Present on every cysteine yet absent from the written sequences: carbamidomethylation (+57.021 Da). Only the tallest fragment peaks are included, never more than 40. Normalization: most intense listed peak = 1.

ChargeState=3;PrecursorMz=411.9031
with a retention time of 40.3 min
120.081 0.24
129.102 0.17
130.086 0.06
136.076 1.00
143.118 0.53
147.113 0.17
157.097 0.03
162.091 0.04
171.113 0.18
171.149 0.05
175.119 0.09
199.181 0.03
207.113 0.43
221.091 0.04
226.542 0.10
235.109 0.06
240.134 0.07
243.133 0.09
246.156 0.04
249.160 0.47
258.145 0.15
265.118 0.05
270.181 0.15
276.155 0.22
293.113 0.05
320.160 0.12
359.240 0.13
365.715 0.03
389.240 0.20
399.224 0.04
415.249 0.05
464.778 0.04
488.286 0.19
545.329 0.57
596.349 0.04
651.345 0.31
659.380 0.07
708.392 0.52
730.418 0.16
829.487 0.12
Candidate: SFAVVANEIRK (99%)
Modified residues: none; Calculated mass: 1232.6877 Da; Share of listed intensity explained: 25%; Backbone bonds with an ion: 6 of 10; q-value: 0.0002; From protein: Methyl-accepting chemotaxis protein (Ferpe_1479, H9UDF5); Residues: 534-544; Protein's organism: Fervidobacterium pennivorans; Precursor neutral mass: 1232.687 Da
Identified fragments: 207.113 [a2], 120.081 [immonium F], 147.113 [y1], 129.102 [y1-H2O], 730.418 [y6], 270.181 [AVV internal], 829.487 [y7], 659.380 [y5], 235.109 [b2], 130.086 [y1-NH3], 415.249 [y7²⁺], 464.778 [y8²⁺], 365.715 [y6²⁺]

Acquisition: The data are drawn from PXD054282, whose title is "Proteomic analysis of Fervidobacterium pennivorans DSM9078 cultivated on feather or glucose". The origin of the sample is Fervidobacterium pennivorans DSM 9078. Conditions of this sample: strain: DSM 9078; genome: CP003260. The enzyme used for digestion was trypsin. Note that the instrument was Orbitrap Exploris 480.